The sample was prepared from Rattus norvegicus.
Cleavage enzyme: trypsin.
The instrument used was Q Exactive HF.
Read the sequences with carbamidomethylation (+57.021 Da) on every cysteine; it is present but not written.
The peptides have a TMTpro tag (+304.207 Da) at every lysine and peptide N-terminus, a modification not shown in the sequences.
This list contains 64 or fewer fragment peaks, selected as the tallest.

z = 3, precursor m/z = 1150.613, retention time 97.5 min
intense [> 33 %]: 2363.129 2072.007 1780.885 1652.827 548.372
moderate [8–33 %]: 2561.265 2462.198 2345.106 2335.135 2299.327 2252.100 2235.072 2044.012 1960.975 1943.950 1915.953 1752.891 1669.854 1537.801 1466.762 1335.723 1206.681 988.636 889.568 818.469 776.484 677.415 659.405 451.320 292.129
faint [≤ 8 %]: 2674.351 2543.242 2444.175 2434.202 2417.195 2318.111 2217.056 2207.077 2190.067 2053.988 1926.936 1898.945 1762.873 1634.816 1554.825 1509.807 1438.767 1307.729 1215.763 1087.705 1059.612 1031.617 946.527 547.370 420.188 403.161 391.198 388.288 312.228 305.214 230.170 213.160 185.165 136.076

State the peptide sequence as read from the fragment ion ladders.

The neutral mass is 3448.817 Da for the 3+ precursor at m/z 1150.613.

y series from the C-terminal end, starting value H2O + H+ (19.018):
y1 451.320: +432.302 = K(+304.21)
y2 548.372: +97.052 = P
y3 677.415: +129.043 = E
y4 776.484: +99.069 = V
y5 889.568: +113.084 = L/I
y6 988.636: +99.068 = V
y7 1087.705: +99.069 = V
y8 1215.763: +128.058 = Q
MH+ exceeds the last y ion by 2234.06, corresponding to a gap (residues unknown)

b-ion ladder, read starting at the N-terminus, from a single proton (1.007):
b? 818.469: +817.462 = a gap (residues unknown)
b? 946.527: +128.058 = Q
b? 1059.612: +113.085 = L/I
b? 1206.681: +147.069 = F
b? 1335.723: +129.042 = E
b? 1466.762: +131.039 = M
b? 1537.801: +71.039 = A
b? 1652.827: +115.026 = D
b? 1780.885: +128.058 = Q
b? 1943.950: +163.065 = Y
b? 2072.007: +128.057 = Q
b? 2235.072: +163.065 = Y
b? 2363.129: +128.057 = Q
b? 2462.198: +99.069 = V
b? 2561.265: +99.067 = V
b? 2674.351: +113.086 = L/I

What the steps support is [gap 817.462]QLFEMADQYQYQVVLVEPK; they leave the rest open. Read L as L or I.

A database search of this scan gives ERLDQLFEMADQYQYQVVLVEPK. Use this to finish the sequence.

Gap 817.462 -> (+304.21)-ERLD (817.462)
Whole peptide: calculated 3448.820 Da, measured 3448.817.

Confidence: 0.99
Annotated peaks: y(1) = 451.320, y(2) = 548.372, y(3) = 677.415, y(4) = 776.484, y(5) = 889.568, y(6) = 988.636, y(7) = 1087.705, y(8) = 1215.763, b(4) = 818.469, b(5) = 946.527, b(6) = 1059.612, b(7) = 1206.681, b(8) = 1335.723, b(9) = 1466.762, b(10) = 1537.801, b(11) = 1652.827, b(12) = 1780.885, b(13) = 1943.950, b(14) = 2072.007, b(15) = 2235.072, b(16) = 2363.129, b(17) = 2462.198, b(18) = 2561.265, b(19) = 2674.351, y(3)-H2O = 659.405, b(11)-H2O = 1634.816, b(12)-H2O = 1762.873, b(13)-NH3 = 1926.936, b(14)-H2O = 2053.988, b(15)-H2O = 2217.056, b(16)-H2O = 2345.106, b(17)-H2O = 2444.175, b(18)-H2O = 2543.242, a(6) = 1031.617, a(8) = 1307.729, a(9) = 1438.767, a(10) = 1509.807, a(12) = 1752.891, a(13) = 1915.953, a(14) = 2044.012, a(15) = 2207.077, a(16) = 2335.135, a(17) = 2434.202, int(VL-CO) = 185.165, int(VL) = 213.160, int(QY) = 292.129, int(VVL) = 312.228, int(YQV) = 391.198, int(QYQ) = 420.188, imm Y = 136.076, tag ion = 305.214